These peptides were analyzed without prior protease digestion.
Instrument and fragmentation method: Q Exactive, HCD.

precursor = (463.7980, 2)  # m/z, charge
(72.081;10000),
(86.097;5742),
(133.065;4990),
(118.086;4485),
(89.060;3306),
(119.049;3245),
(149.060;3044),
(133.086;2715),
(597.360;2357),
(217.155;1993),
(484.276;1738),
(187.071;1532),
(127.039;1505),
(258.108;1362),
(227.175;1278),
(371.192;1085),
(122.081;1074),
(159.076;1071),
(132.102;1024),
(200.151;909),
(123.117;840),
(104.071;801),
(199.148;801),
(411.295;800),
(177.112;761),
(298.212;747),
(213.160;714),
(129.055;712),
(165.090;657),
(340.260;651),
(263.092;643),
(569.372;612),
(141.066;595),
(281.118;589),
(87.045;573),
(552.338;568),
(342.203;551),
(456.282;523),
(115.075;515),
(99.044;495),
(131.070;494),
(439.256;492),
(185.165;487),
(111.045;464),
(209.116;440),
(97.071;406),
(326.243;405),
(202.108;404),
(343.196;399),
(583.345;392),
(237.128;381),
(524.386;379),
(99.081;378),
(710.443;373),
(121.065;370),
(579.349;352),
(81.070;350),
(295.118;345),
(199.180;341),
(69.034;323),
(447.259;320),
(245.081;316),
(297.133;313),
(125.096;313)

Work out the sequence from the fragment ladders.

The precursor m/z of 463.7980 at charge 2+ translates to a neutral mass of 925.581 Da.

b series, N-terminal residue first, counted from a proton (1.007):
b ion 187.071: +186.064 = maybe W, or A + D, or E + G; order not shown
b ion 258.108: +71.037 = A
b ion 371.192: +113.084 = L/I
b ion 484.276: +113.084 = L/I
b ion 597.360: +113.084 = L/I
b ion 710.443: +113.083 = L/I
(MH+ - H2O) less the final b ion: 198.14 = a gap consistent with V + V

The steps fix [186.064 Da]ALLLL[198.14 Da], where a mass stands for residues that they leave open. L is written for L/I.

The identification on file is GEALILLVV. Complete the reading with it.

186.064 Da is GE, whose residues add up to 186.064.
198.14 Da is VV, whose residues add up to 198.137.
Calculated mass 925.585 Da; observed 925.581 Da.

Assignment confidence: 99%
Fragment assignments: 72.081 (immonium V); 86.097 (immonium L/I); 118.086 (y1); 597.360 (b6); 217.155 (y2); 484.276 (b5); 187.071 (b2); 258.108 (b3); 227.175 (int. LI); 371.192 (b4); 159.076 (a2); 411.295 (int. ALIL); 298.212 (int. ALI); 213.160 (int. LV); 340.260 (int. LIL); 456.282 (a5); 185.165 (int. LV-CO); 326.243 (int. LLV); 343.196 (a4); 710.443 (b7); 579.349 (b6-H2O); 199.180 (int. LI-CO)